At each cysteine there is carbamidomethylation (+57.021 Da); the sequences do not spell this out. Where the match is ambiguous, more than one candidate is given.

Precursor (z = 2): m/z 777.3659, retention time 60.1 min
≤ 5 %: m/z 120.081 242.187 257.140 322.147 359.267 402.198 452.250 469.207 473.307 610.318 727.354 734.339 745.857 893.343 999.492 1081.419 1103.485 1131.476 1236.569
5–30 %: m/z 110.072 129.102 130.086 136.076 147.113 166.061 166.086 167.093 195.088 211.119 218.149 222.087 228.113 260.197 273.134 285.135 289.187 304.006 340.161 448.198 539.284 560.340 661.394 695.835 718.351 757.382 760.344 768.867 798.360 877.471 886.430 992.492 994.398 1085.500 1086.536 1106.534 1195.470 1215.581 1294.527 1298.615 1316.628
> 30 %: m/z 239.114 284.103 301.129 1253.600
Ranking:
- YHFNDTDTSNVLK, probability 99%
Modified residues: none
Elemental formula: C68H100N18O24
Monoisotopic mass: 1552.7158 Da
Error: +0.9 ppm
Matched intensity: 56%
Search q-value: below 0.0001
Protein: Major facilitator superfamily transporter (HCBAA847_1250, A0AAI8MMS8)
Protein positions: 183-195
Peak assignments:
imm H 110.072
imm F 120.081
y1-H2O 129.102
y1-NH3 130.086
imm Y 136.076
y1 147.113
y2-H2O 242.187
int. HF-CO 257.140
y2 260.197
a2 273.134
int. HF 285.135
b2 301.129
y3 359.267
int. TSNV 402.198
b3 448.198
y4 473.307
y5 560.340
y6 661.394
y12++ 695.835
y8 877.471
b7 893.343
y9 992.492
b8 994.398
b9 1081.419
y10 1106.534
b10 1195.470
y11-NH3 1236.569
y11 1253.600
b11 1294.527
Another precursor seems to contribute: THTESIEFASYAAK, charge 2, m/z 777.88; its peaks: y2 218.149, b2 239.114, y3 289.187, b3 340.161, y4 452.250, b4 469.207, y5 539.284, y6 610.318, b7 798.360, y8 886.430

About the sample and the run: Biological source: Helicobacter cinaedi CCUG 18818 = ATCC BAA-847. Peptides were produced with trypsin as the protease. The instrument was Q Exactive HF.